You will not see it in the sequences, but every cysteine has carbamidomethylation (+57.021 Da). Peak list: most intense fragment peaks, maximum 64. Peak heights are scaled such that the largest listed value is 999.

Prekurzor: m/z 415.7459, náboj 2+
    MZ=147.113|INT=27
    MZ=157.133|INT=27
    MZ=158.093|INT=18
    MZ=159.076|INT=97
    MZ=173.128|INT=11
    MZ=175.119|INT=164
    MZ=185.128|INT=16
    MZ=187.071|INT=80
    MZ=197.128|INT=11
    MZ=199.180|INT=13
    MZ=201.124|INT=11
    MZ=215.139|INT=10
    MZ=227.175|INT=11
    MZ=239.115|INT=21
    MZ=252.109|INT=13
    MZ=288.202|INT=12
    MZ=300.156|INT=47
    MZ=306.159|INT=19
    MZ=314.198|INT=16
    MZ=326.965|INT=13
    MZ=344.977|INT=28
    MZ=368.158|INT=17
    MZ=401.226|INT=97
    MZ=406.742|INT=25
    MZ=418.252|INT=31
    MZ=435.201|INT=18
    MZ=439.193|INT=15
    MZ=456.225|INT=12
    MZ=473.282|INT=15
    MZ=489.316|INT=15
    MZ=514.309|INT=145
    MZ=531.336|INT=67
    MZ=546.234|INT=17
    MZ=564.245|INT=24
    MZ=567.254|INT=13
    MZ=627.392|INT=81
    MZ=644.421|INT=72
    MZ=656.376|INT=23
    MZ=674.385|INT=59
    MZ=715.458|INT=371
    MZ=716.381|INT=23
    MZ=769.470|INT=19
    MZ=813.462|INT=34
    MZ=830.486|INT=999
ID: DALLSRR
P(correct): 0.99
Alternative assignments: nothing close
Elemental formula: C34H63N13O11
Mass error: +0.3 ppm
Share of listed intensity explained: 84%
Bonds covered: 5 of 6
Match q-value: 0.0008
Source protein: Spectrin alpha chain, non-erythrocytic 1 (SPTAN1, Q13813)
Protein positions: 549-555
Organism: Homo sapiens
Order not shown by the fragments: S5-R6
Identified fragments: 157.133 int(AL-CO) | 158.093 y1-NH3 | 159.076 a2 | 173.128 int(LS-CO) | 175.119 y1 | 185.128 int(AL) | 187.071 b2 | 199.180 int(LL-CO) | 201.124 int(LS) | 227.175 int(LL) | 300.156 b3 | 401.226 y3-NH3 | 406.742 p-H2O++ | 418.252 y3 | 514.309 y4-NH3 | 531.336 y4 | 627.392 y5-NH3 | 644.421 y5 | 656.376 b6 | 715.458 y6 | 830.486 p

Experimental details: Taxonomy: Homo sapiens. The sample: material: laser-microdissected glomeruli (FFPE kidney biopsy); clinical group: C3 glomerulonephritis. The digesting enzyme was trypsin.